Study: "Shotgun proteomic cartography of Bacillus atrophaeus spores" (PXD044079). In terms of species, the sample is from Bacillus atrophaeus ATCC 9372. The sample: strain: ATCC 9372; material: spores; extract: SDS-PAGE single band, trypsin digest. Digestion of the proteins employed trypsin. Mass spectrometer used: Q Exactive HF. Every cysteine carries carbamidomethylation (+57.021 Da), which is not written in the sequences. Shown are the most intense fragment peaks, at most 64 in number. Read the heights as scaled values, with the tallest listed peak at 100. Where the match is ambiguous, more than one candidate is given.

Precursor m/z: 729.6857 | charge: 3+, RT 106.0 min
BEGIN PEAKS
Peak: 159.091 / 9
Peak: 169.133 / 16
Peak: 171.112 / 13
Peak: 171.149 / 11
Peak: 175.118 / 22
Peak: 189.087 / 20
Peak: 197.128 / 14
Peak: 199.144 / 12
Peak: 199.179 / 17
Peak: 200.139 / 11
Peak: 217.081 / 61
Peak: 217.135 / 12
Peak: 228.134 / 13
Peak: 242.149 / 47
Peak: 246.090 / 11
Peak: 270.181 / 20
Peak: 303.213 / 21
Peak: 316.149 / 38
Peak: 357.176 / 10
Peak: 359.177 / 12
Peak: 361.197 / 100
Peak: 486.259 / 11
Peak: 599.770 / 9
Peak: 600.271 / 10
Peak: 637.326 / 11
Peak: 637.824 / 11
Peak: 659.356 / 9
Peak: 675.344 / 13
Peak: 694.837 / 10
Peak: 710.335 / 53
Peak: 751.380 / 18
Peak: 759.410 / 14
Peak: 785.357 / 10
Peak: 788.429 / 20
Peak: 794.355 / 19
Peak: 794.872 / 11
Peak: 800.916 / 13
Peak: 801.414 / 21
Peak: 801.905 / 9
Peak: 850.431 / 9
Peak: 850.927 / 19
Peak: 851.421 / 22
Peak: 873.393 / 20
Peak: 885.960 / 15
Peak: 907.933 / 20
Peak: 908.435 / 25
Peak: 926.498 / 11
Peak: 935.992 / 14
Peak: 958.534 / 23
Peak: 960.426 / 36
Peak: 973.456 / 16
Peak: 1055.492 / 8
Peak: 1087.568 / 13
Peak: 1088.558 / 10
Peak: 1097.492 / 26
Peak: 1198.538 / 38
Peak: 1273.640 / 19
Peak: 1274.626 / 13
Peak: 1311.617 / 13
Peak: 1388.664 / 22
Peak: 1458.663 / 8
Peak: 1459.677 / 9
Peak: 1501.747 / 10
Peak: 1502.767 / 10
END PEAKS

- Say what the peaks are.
  159.091 = W immonium, 175.118 = y1, 242.149 = b3, 357.176 = internal-NLE, 359.177 = internal-LMN, 361.197 = y2, 599.770 = y9(2+), 600.271 = y9(2+) M+1, 710.335 = y5, 785.357 = y12-H2O(2+), 794.355 = y12(2+), 873.393 = y6, 907.933 = y14(2+), 908.435 = y14(2+) M+1, 960.426 = y7, 973.456 = y15(2+), 1097.492 = y8, 1198.538 = y9, 1311.617 = y10, 1458.663 = y11, 1459.677 = b13-H2O

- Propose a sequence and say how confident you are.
  GALMNLEFITHSYPHDWR (99%)

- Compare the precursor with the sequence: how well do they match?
  With a calculated m/z of 729.6862, the error comes to -0.7 ppm.

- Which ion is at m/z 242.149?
  At m/z 242.149: b3, corresponding to the first 3 residues (GAL), charge 1+.

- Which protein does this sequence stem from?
  Isoleucine--tRNA ligase (ileS, A0ABM5LW45), residues 381 to 398.